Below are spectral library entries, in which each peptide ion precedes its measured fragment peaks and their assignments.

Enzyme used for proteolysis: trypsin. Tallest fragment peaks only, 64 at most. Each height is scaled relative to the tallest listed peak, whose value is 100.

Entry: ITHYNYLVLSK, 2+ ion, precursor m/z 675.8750
m/z=412.182, h=10.8
m/z=439.238, h=10.9
m/z=440.567, h=3.7
m/z=441.194, h=10.1
m/z=469.175, h=7.4
m/z=480.223, h=11.6
m/z=490.267, h=7.5, annotation=int NYLV
m/z=515.258, h=11.5, annotation=b4
m/z=516.264, h=14.9
m/z=550.237, h=20.6
m/z=559.806, h=11.6, annotation=y9-H2O²⁺
m/z=560.391, h=14.0
m/z=560.803, h=9.7
m/z=569.854, h=3.1
m/z=579.234, h=5.2
m/z=587.760, h=16.3
m/z=593.819, h=12.1, annotation=b10-H2O²⁺
m/z=595.280, h=9.1
m/z=619.334, h=24.7, annotation=y10²⁺
m/z=619.363, h=1.3
m/z=619.840, h=37.0, annotation=y10²⁺ M+1
m/z=622.853, h=14.8
m/z=628.343, h=3.4
m/z=635.857, h=12.8
m/z=646.638, h=5.1
m/z=667.352, h=9.7, annotation=precursor-NH3²⁺
m/z=667.869, h=2.3
m/z=673.567, h=11.4
m/z=678.379, h=3.3
m/z=679.945, h=1.7
m/z=680.292, h=4.6
m/z=689.304, h=6.7
m/z=704.217, h=4.6
m/z=722.454, h=10.3, annotation=y6
m/z=748.349, h=11.6
m/z=764.382, h=9.5
m/z=791.385, h=3.9
m/z=792.367, h=7.7, annotation=b6
m/z=804.405, h=6.7
m/z=833.419, h=5.5
m/z=836.487, h=19.7, annotation=y7
m/z=875.438, h=9.1
m/z=877.439, h=12.7
m/z=878.455, h=10.4
m/z=891.431, h=7.9
m/z=891.455, h=7.3
m/z=905.468, h=17.7, annotation=b7
m/z=973.433, h=14.4
m/z=981.534, h=3.0, annotation=y8-H2O
m/z=987.504, h=1.5, annotation=b8-NH3
m/z=990.505, h=6.0
m/z=999.558, h=60.3, annotation=y8
m/z=1001.760, h=3.5
m/z=1005.517, h=8.7
m/z=1009.505, h=10.5
m/z=1136.592, h=6.4
m/z=1136.621, h=100.0, annotation=y9
m/z=1138.613, h=8.3
m/z=1350.750, h=71.1, annotation=precursor
Probability: 0.99

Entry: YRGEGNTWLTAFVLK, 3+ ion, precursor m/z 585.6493
m/z=256.120, h=6.2
m/z=268.170, h=6.5
m/z=272.189, h=6.7
m/z=284.130, h=6.3
m/z=320.169, h=7.9, annotation=b2
m/z=340.164, h=7.5
m/z=359.265, h=11.4, annotation=y3
m/z=362.208, h=5.7
m/z=366.683, h=7.8
m/z=405.254, h=9.0
m/z=406.187, h=5.9
m/z=419.235, h=6.0
m/z=429.679, h=5.4
m/z=429.702, h=11.1
m/z=433.244, h=5.9, annotation=int LTAF
m/z=434.258, h=5.9
m/z=438.202, h=5.8
m/z=460.210, h=6.5
m/z=474.705, h=8.2
m/z=478.240, h=5.8, annotation=a4
m/z=480.731, h=6.0
m/z=482.276, h=5.7
m/z=494.252, h=8.1
m/z=504.328, h=5.5
m/z=506.243, h=17.4, annotation=b4
m/z=506.337, h=21.3, annotation=y4
m/z=514.303, h=5.5
m/z=532.311, h=13.8
m/z=550.318, h=5.6
m/z=553.330, h=9.2
m/z=563.266, h=5.7, annotation=b5
m/z=575.268, h=6.4
m/z=577.372, h=27.1, annotation=y5
m/z=577.380, h=20.7
m/z=580.283, h=7.7
m/z=590.289, h=7.5
m/z=649.314, h=5.5
m/z=653.280, h=5.5
m/z=660.274, h=11.5, annotation=b6-NH3
m/z=660.414, h=5.4, annotation=y6-H2O
m/z=661.250, h=6.0
m/z=661.310, h=6.2
m/z=677.304, h=74.7, annotation=b6
m/z=678.422, h=17.4, annotation=y6
m/z=679.426, h=21.6
m/z=680.316, h=7.1
m/z=695.308, h=9.7
m/z=705.318, h=7.4
m/z=722.357, h=5.4
m/z=732.334, h=7.0
m/z=734.320, h=7.1
m/z=736.329, h=8.7
m/z=743.319, h=6.2
m/z=750.355, h=83.3, annotation=a7
m/z=760.341, h=24.5, annotation=b7-H2O
m/z=778.349, h=94.0, annotation=b7
m/z=778.405, h=7.8
m/z=791.508, h=100.0, annotation=y7
m/z=902.458, h=5.8
m/z=920.473, h=7.0
m/z=949.452, h=5.9
m/z=964.387, h=5.4
m/z=964.437, h=22.7, annotation=b8
m/z=977.584, h=16.3, annotation=y8
Probability: 0.99

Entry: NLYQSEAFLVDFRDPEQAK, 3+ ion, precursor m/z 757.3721
m/z=200.136, h=8.0, annotation=a2
m/z=220.112, h=7.6
m/z=270.108, h=7.8, annotation=int SEA-H2O
m/z=288.116, h=9.8, annotation=int SEA
m/z=346.172, h=9.3
m/z=346.195, h=8.5
m/z=346.204, h=8.1, annotation=y3
m/z=363.200, h=4.2, annotation=a3
m/z=391.195, h=28.9, annotation=b3
m/z=484.239, h=8.7
m/z=489.192, h=7.3
m/z=490.190, h=7.4
m/z=491.167, h=7.2
m/z=495.738, h=8.7
m/z=497.268, h=6.2
m/z=506.258, h=9.0
m/z=572.281, h=5.6
m/z=572.303, h=41.3, annotation=y5
m/z=580.255, h=7.8
m/z=597.305, h=5.7
m/z=627.309, h=9.5, annotation=y16³⁺
m/z=658.948, h=10.9
m/z=681.665, h=9.5, annotation=y17³⁺
m/z=712.351, h=9.1
m/z=747.003, h=4.8
m/z=751.362, h=26.4, annotation=precursor-H2O³⁺
m/z=759.383, h=4.3, annotation=y13-H2O²⁺
m/z=768.872, h=14.5
m/z=832.925, h=15.9, annotation=y14²⁺
m/z=843.429, h=6.6, annotation=y7
m/z=858.418, h=7.1
m/z=861.400, h=5.5
m/z=867.415, h=19.3, annotation=y15-H2O²⁺
m/z=876.429, h=100.0, annotation=y15²⁺
m/z=876.904, h=7.7
m/z=877.930, h=14.2
m/z=879.798, h=8.0
m/z=922.452, h=7.8
m/z=932.451, h=12.8
m/z=932.932, h=8.7
m/z=959.417, h=13.8
m/z=990.493, h=5.0, annotation=y8
m/z=991.518, h=4.6
m/z=1004.984, h=11.1
m/z=1013.489, h=9.0, annotation=y17-NH3²⁺
m/z=1023.155, h=4.6
m/z=1071.023, h=5.8
m/z=1084.543, h=6.3
m/z=1086.538, h=15.0
m/z=1105.518, h=5.9, annotation=y9
m/z=1156.536, h=4.1
m/z=1172.592, h=4.6
m/z=1181.553, h=18.7
m/z=1182.971, h=4.0
m/z=1190.577, h=4.6
m/z=1191.581, h=6.1
m/z=1205.573, h=6.8
m/z=1262.591, h=4.3, annotation=b11-H2O
m/z=1292.573, h=5.7
m/z=1308.598, h=6.3
m/z=1535.782, h=19.2, annotation=y13
m/z=1879.921, h=59.0, annotation=y16
m/z=2042.969, h=77.5, annotation=y17
m/z=2166.023, h=26.9
Probability: 0.99